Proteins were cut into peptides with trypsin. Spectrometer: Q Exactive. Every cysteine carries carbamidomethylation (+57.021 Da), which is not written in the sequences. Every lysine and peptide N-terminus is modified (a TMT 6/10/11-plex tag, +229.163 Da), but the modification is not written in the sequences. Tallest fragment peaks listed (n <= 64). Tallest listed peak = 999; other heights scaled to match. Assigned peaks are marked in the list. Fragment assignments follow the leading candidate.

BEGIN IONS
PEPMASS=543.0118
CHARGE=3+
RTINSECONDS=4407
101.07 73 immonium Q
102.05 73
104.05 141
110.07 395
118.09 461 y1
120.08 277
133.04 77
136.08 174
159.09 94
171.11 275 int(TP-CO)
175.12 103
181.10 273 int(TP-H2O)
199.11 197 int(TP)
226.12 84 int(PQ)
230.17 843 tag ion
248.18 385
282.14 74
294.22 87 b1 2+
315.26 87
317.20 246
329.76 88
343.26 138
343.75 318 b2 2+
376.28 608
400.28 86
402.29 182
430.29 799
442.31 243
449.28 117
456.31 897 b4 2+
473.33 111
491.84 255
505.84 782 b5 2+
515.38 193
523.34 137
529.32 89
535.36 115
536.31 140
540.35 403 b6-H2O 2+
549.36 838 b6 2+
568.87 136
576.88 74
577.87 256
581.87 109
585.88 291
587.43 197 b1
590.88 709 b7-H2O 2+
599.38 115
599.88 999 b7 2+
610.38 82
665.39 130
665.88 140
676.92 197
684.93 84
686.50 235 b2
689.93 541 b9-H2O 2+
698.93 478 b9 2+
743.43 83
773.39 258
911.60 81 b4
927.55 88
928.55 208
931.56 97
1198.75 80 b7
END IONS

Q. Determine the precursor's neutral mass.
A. The value is 1626.014 Da, the product of (m/z − 1.00728) and 3.

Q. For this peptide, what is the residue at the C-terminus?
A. Valine, V.

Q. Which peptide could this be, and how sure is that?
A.
1) KVPQVSTPTLV	very high, 99%

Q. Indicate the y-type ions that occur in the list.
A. y1.

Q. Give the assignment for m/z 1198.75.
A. The ion observed at m/z 1198.75 is b7. It represents the first 7 residues (KVPQVST), charge 1+.

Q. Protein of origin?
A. Albumin (ALB, P02769), residues 437 to 447; it is shared, with other genes numbering 1.

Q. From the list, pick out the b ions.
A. b1, b2, b4, b5, b6, b7 and b9.